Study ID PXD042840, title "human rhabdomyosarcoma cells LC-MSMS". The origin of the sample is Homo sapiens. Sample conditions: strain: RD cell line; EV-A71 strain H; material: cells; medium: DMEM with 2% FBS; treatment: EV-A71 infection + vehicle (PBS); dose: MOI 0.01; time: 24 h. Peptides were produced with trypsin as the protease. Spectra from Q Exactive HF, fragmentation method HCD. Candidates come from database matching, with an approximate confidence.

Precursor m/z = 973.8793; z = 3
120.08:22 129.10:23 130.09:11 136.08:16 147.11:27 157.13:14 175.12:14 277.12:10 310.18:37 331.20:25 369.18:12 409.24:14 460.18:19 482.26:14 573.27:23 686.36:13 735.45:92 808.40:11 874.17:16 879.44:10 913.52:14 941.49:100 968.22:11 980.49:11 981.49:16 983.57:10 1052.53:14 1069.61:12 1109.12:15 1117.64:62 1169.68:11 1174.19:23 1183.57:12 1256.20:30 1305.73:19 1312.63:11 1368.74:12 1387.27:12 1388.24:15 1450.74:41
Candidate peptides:
1. ALDC(+57.02)ILPPTRPTDKPLRLPLQDVYK (90%)
Modifications: carbamidomethylation on C4
Formula: C132H219N35O37S
Calculated mass: 2918.6052 Da
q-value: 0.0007
Peptide ends: one end was not made by the enzyme
Order taken from the database: A1-D3, P7-D13, K14-D22
Labelled peaks: y1+ (147.11), y2+ (310.18), y3+ (409.24), y12++ (735.45), y19++ (1117.64), y20++ (1174.19), y22+++ (874.17), b4+ (460.18), b5+ (573.27), b6+ (686.36), b13+ (1450.74), b22++ (1256.20), b23++ (1305.73), b24++ (1387.27), y1-H2O+ (129.10), y1-NH3+ (130.09), y19-NH3++ (1109.12), b19-NH3++ (1069.61), a2+ (157.13), Imm-Y (136.08)